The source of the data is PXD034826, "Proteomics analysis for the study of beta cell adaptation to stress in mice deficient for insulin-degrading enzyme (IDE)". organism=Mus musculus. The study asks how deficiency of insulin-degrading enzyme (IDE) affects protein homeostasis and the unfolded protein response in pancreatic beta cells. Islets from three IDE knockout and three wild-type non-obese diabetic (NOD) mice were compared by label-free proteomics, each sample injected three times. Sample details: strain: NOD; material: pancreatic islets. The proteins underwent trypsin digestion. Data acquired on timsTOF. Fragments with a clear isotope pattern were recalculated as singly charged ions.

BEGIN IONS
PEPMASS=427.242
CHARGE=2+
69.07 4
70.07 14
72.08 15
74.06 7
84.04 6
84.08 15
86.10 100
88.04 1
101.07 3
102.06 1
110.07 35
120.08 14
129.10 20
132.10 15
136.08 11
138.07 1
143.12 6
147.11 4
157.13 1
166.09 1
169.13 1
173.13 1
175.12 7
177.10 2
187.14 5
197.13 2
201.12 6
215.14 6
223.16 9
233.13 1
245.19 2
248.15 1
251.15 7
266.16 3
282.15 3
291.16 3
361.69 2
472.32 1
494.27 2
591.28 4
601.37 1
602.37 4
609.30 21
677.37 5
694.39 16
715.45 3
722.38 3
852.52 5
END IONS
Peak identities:
y1 +L	132.10
y2 +I	245.19
b2 +HK	266.16
b4 +DI	494.27
b5 +D	609.30
b6 +I	722.38
b6++	361.69
b2-H2O	248.15
b5-H2O	591.28
a6	694.39
imm. K-NH3	84.08
imm. L/I	86.10
imm. D	88.04
imm. H	110.07
Interpretation: HKDIDIL, highly likely
Elemental formula: C38H64N10O12
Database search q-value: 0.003
Measured neutral mass: 852.469 Da
Cleavage: one end was not made by the enzyme
Stretches of unproven order: H1-K2, D3-I4